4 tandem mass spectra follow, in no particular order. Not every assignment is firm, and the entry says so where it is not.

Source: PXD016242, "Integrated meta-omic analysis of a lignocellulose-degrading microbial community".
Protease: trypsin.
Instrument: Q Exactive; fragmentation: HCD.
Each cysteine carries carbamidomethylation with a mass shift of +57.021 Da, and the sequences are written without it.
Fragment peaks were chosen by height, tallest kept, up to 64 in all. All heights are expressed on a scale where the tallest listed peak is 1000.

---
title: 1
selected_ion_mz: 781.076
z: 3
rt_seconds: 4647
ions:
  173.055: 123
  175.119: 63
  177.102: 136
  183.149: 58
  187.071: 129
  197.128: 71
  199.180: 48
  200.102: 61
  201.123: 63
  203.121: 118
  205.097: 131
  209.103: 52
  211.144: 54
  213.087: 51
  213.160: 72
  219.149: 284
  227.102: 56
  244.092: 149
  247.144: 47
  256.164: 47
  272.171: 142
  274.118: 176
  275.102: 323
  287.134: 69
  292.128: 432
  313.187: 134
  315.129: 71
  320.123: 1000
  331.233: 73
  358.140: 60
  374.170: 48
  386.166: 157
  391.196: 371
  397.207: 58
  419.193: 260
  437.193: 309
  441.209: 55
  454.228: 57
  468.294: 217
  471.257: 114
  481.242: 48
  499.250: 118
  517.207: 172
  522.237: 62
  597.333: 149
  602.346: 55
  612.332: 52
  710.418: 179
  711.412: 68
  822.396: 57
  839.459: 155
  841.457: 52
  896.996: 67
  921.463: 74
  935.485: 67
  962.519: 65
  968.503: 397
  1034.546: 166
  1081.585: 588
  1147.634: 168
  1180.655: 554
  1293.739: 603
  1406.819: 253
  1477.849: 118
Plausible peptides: {"N[Deamidated]GFVMGEGAAILVLEELEHALK": "95%"}
Monoisotopic mass: 2340.2035 Da
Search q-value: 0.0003
Peak annotations: 331.23: y3+; 468.29: y4+; 597.33: y5+; 710.42: y6+; 839.46: y7+; 968.50: y8+; 1081.59: y9+; 1180.66: y10+; 1293.74: y11+; 1406.82: y12+; 1477.85: y13+; 173.06: b2+; 320.12: b3+; 419.19: b4+; 292.13: a3+; 391.20: a4+; 177.10: int GF-CO; 187.07: int GE; 200.10: int GAA; 205.10: int GF; 209.10: int HA; 213.16: int LV; 219.15: int FV-CO; 244.09: int GEG; 247.14: int FV; 256.16: int AAI; 313.19: int GAAI; 315.13: int GEGA

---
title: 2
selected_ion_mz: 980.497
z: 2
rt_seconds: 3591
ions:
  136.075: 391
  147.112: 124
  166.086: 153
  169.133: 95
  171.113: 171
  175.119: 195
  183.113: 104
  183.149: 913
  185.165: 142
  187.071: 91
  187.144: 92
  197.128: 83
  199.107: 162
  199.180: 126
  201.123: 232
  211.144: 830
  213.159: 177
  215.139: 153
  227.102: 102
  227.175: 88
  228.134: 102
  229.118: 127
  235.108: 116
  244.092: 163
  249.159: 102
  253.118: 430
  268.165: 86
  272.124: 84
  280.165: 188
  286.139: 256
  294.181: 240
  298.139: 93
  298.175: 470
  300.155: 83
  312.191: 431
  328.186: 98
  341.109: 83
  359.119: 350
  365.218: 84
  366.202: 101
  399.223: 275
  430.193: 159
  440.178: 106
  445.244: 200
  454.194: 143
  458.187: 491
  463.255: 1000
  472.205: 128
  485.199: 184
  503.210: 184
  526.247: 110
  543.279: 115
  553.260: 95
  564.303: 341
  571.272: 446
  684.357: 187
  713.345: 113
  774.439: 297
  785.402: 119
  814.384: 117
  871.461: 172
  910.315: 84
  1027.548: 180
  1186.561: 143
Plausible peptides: {"GDADVIITGGSEAPITPLSF": "99%"}
Monoisotopic mass: 1958.9837 Da
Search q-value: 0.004
Specificity: one end was not made by the enzyme
Peak annotations: 166.09: y1+; 253.12: y2+; 366.20: y3+; 463.26: y4+; 564.30: y5+; 774.44: y7+; 244.09: b3+; 359.12: b4+; 458.19: b5+; 571.27: b6+; 684.36: b7+; 785.40: b8+; 1186.56: b13+; 235.11: y2-H2O+; 445.24: y4-H2O+; 341.11: b4-H2O+; 440.18: b5-H2O+; 553.26: b6-H2O+; 430.19: a5+; 543.28: a6+; 280.17: int PLS-H2O; 286.14: int ADV; 294.18: int PIT-H2O; 298.14: int EAP; 298.18: int PLS; 312.19: int PIT; 328.19: int DVI; 399.22: int ADVI

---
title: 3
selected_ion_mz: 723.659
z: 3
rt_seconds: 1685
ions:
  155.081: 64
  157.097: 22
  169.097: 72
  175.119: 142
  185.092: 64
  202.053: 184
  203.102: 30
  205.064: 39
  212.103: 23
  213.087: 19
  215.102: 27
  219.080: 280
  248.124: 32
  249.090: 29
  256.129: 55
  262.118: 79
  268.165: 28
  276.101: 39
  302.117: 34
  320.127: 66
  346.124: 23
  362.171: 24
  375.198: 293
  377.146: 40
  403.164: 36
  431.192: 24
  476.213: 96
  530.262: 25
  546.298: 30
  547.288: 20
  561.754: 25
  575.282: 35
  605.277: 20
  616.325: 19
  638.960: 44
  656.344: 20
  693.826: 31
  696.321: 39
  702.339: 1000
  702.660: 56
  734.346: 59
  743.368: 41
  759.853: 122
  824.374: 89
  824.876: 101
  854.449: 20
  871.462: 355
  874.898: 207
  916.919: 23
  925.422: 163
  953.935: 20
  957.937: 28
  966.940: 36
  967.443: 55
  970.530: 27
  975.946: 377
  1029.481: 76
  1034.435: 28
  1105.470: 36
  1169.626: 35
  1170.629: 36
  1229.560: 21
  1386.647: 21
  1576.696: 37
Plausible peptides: unassigned

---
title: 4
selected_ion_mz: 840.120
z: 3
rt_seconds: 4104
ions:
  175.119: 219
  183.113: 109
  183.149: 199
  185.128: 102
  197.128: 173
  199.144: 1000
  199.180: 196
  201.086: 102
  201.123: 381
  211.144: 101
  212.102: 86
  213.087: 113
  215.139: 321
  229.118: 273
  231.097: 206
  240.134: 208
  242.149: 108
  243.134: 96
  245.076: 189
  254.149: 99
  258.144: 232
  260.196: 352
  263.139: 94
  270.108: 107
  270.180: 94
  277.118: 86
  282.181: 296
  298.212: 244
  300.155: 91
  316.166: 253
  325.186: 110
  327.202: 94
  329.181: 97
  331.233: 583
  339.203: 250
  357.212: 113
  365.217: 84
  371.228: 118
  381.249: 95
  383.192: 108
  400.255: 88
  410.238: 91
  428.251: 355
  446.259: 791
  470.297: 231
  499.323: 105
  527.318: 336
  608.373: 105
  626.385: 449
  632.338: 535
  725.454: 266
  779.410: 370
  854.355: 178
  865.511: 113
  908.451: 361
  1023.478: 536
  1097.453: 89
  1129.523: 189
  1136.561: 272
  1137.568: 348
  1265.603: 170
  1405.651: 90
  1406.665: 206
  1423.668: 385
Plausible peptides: {"VVVTGLGVVSALGTEIDEFWN[Deamidated]AIK": "99%"}
Monoisotopic mass: 2517.3367 Da
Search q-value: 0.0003
Peak annotations: 260.20: y2+; 331.23: y3+; 446.26: y4+; 632.34: y5+; 779.41: y6+; 908.45: y7+; 1023.48: y8+; 1136.56: y9+; 1265.60: y10+; 1423.67: y12+; 199.14: b2+; 298.21: b3+; 626.39: b7+; 725.45: b8+; 428.25: y4-H2O+; 1405.65: y12-H2O+; 381.25: b4-H2O+; 608.37: b7-H2O+; 183.11: int VT-H2O; 185.13: int AL; 201.12: int VT; 213.09: int TE-H2O; 215.14: int EI-CO; 229.12: int ID; 231.10: int TE; 240.13: int VTG-H2O; 242.15: int ALG; 243.13: int EI; 245.08: int DE; 258.14: int VTG; 270.18: int LGV; 277.12: int EF; 300.16: int N[Deamidated]AI; 327.20: int GLGV; 329.18: int TGLG; 357.21: int VVTG; 371.23: int VTGL; 1137.57: y9+ iso1